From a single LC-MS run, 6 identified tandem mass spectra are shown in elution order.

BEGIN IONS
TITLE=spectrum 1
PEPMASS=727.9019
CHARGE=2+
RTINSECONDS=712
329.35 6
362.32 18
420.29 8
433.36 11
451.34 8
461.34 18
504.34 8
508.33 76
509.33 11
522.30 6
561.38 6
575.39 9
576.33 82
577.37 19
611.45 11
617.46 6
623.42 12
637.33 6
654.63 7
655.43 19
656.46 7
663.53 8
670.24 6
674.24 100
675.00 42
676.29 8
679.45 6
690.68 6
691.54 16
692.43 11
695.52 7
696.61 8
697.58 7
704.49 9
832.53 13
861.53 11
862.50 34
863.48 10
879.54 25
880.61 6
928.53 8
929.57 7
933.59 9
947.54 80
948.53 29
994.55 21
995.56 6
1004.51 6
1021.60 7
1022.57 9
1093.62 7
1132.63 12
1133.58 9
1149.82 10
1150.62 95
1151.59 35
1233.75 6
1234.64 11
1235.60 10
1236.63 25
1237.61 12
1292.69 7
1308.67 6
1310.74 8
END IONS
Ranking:
1. [+304.2054]-GVDQQDGK[+304.2054]	99%
What each peak is:
362.32  b1
433.36  a2 or y1-H2O
451.34  y1
461.34  b2
508.33  y2
509.33  y2 iso1
576.33  b3
577.37  b3 iso1
623.42  y3
704.49  b4
832.53  b5
861.53  y5-H2O
862.50  y5-NH3
863.48  y5-NH3 iso1
879.54  y5
880.61  y5 iso1
947.54  b6
948.53  b6 iso1
994.55  y6
995.56  y6 iso1
1004.51  b7
1093.62  y7

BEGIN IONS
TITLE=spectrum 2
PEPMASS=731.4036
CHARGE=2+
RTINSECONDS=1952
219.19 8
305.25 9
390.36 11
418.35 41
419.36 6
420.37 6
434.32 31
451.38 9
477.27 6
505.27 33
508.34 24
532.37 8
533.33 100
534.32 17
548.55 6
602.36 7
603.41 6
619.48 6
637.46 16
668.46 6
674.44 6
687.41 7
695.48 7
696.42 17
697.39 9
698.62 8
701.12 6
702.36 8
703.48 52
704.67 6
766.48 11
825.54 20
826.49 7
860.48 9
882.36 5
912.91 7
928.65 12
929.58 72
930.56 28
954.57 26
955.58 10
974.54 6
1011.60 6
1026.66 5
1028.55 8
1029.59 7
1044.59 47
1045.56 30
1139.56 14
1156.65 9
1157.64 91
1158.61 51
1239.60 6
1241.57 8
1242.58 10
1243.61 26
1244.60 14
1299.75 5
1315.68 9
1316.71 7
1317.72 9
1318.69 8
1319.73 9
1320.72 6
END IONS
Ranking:
1. [+304.2054]-IDYEEGK[+304.2054]	99%
What each peak is:
390.36  a1
418.35  b1
419.36  b1 iso1
434.32  y1-NH3
451.38  y1
505.27  a2
508.34  y2
533.33  b2
534.32  b2 iso1
619.48  y3-H2O
637.46  y3
668.46  a3
696.42  b3
697.39  b3 iso1
766.48  y4
825.54  b4
826.49  b4 iso1
929.58  y5
930.56  y5 iso1
954.57  b5
955.58  b5 iso1
1011.60  b6
1026.66  y6-H2O
1044.59  y6
1045.56  y6 iso1

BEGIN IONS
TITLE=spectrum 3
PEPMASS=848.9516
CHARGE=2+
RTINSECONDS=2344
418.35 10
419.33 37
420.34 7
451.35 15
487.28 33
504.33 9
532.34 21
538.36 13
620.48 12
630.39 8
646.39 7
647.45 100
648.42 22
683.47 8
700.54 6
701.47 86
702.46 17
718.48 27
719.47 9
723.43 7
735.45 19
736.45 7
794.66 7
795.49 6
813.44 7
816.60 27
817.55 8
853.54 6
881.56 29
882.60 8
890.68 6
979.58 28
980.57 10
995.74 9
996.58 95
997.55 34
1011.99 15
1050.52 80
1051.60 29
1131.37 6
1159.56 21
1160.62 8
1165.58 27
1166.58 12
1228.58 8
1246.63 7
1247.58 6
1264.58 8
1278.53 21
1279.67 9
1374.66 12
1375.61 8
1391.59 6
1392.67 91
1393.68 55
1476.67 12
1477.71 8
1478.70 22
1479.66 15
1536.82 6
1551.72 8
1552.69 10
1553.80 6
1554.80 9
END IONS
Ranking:
1. [+304.2054]-NLDAYDYSK[+304.2054]	99%
What each peak is:
419.33  b1
420.34  b1 iso1
451.35  y1
504.33  a2
532.34  b2
538.36  y2
630.39  b3-NH3
647.45  b3
648.42  b3 iso1
683.47  y3-H2O
700.54  b4-H2O
701.47  y3
702.46  y3 iso1
718.48  b4
719.47  b4 iso1
816.60  y4
817.55  y4 iso1
853.54  a5
881.56  b5
882.60  b5 iso1
979.58  y5
980.57  y5 iso1
996.58  b6
997.55  b6 iso1
1050.52  y6
1051.60  y6 iso1
1159.56  b7
1160.62  b7 iso1
1165.58  y7
1166.58  y7 iso1
1228.58  b8-H2O
1246.63  b8
1247.58  b8 iso1

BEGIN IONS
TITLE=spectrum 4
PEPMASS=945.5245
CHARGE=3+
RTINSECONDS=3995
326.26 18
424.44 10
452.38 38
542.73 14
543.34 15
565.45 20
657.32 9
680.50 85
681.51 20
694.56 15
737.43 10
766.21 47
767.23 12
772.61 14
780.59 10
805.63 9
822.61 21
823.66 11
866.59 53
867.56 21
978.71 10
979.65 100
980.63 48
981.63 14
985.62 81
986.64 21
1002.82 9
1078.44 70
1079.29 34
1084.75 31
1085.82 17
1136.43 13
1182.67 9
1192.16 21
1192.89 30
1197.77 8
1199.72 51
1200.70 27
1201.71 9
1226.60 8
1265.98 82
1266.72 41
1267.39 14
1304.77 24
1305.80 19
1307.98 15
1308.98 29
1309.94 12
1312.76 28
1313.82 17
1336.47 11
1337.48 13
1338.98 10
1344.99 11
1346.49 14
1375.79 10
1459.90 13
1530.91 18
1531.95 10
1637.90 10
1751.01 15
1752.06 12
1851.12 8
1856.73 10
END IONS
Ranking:
1. [+304.2054]-FLDGELPLDAFIDVYQSK[+304.2054]R	99%
What each peak is:
424.44  a1
452.38  b1
565.45  b2
657.32  y14(3+) or y8(2+)
680.50  b3
681.51  b3 iso1
694.56  y3
737.43  b4
766.21  y10(2+)
805.63  y4-NH3
822.61  y4
866.59  b5
867.56  b5 iso1
979.65  b6
980.63  b6 iso1
985.62  y5
986.64  y5 iso1
1078.44  y16(2+)
1084.75  y6
1085.82  y6 iso1
1192.16  y18(2+)
1199.72  y7
1200.70  y7 iso1
1304.77  b9
1305.80  b9 iso1
1312.76  y8
1313.82  y8 iso1
1375.79  b10
1459.90  y9
1530.91  y10
1531.95  y10 iso1
1751.01  b13
1752.06  b13 iso1

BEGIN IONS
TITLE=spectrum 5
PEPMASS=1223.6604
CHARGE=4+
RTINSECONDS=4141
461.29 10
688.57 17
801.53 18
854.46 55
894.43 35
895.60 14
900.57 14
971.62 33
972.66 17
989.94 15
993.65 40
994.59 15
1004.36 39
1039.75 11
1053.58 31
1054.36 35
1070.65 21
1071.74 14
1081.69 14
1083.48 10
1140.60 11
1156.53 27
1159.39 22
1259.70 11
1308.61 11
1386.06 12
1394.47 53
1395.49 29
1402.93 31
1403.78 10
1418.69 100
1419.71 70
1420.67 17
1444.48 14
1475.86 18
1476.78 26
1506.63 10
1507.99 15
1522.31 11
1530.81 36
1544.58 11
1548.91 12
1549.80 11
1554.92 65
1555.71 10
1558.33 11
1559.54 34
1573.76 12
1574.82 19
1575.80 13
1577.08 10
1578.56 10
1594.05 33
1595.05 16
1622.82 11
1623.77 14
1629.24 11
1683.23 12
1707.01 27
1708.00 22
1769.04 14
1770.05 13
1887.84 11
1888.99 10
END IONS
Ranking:
1. [+304.2054]-ASNTSEVYFDGVK[+304.2054]VPAENVLGEVGDGFK[+304.2054]VAVNILNNGR	90%
What each peak is:
894.43  b6
895.60  b6 iso1
993.65  b7
994.59  b7 iso1
1004.36  b13(2+)
1053.58  b14(2+) or y17(2+)
1156.53  b8
1402.93  b32(3+)
1418.69  b10
1419.71  b10 iso1
1475.86  b11
1507.99  b23(2+)
1574.82  b12
1575.80  b12 iso1
1594.05  b25(2+)
1622.82  b26(2+)

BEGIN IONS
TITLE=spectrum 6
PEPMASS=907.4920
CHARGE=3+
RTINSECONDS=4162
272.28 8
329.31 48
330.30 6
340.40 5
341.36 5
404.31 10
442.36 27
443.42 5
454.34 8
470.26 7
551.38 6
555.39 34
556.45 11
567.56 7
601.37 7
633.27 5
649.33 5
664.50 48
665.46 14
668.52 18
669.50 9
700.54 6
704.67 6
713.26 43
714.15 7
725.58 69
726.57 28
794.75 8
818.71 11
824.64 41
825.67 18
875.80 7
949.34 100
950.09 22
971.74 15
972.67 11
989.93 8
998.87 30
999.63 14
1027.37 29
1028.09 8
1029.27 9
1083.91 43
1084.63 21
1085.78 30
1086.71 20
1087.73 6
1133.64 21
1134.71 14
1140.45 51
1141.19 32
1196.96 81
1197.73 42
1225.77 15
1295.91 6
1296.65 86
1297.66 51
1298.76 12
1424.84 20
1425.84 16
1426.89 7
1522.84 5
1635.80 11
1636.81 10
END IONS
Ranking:
1. [+304.2054]-VM[+15.9949]IPQDEYPEINFVGLLIGPR	99%
What each peak is:
272.28  y2
329.31  y3
404.31  b1
442.36  y4
443.42  y4 iso1
551.38  b2
555.39  y5
556.45  y5 iso1
567.56  b7(2+)
664.50  b3 or y12(2+)
668.52  y6
669.50  y6 iso1
713.26  y13(2+)
725.58  y7
726.57  y7 iso1
794.75  y14(2+)
818.71  b11(2+)
824.64  y8
825.67  y8 iso1
875.80  b12(2+)
949.34  b13(2+)
971.74  y9
972.67  y9 iso1
998.87  b14(2+)
1027.37  b15(2+)
1029.27  y18(2+)
1083.91  b16(2+)
1085.78  y10 or y19(2+)
1133.64  b7
1134.71  b7 iso1
1140.45  b17(2+)
1196.96  b18(2+)
1296.65  b8
1297.66  b8 iso1
1424.84  y13
1425.84  y13 iso1
1522.84  b10
1635.80  b11
1636.81  b11 iso1

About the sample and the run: Sample origin: Rattus rattus. Digestion of the proteins employed trypsin. Acquisition: CID on LTQ Orbitrap Velos. The fragment scans are low resolution (about ±0.5 m/z).